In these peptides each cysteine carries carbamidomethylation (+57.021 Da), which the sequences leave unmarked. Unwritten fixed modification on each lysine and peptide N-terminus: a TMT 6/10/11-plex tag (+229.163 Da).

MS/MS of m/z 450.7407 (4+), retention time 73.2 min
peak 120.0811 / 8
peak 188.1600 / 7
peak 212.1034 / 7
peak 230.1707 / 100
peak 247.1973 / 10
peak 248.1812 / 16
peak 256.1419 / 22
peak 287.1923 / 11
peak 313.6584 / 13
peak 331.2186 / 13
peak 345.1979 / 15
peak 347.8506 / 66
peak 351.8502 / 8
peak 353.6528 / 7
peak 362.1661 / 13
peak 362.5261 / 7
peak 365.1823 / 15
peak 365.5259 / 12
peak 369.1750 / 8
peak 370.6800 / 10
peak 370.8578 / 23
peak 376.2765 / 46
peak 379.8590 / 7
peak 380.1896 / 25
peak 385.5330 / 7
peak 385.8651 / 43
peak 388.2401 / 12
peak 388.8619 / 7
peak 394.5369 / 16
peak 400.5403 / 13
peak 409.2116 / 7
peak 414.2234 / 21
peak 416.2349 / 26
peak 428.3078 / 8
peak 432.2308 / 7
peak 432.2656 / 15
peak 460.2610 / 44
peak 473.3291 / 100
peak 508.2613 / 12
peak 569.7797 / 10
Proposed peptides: {"TEISFRPNDPK, carrying a calcium ion in place of two protons (+37.947 Da) at an undetermined site": 0.90}
Organism: Mus musculus; Precursor neutral mass: 1798.934 Da
What each peak is: {"Imm-F": 120.0811, "tag ion": 230.1707, "y3++": 313.6584, "b1": 331.2186, "y4-NH3++": 362.1661, "y4++": 370.6800, "y1": 376.2765, "a2": 432.2656, "b2": 460.2610, "y2": 473.3291}

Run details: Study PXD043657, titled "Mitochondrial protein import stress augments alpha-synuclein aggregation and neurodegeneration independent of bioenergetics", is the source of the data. Species sampled: Mus musculus. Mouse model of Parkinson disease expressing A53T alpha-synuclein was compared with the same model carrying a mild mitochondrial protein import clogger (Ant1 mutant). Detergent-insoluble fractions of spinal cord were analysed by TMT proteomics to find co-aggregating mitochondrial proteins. Sample details: material: spinal cord, Triton X-100 insoluble fraction; extract: 0.5% Triton X-100 insoluble fraction. Digestion protease: trypsin. The instrument in this experiment was Orbitrap Fusion Lumos.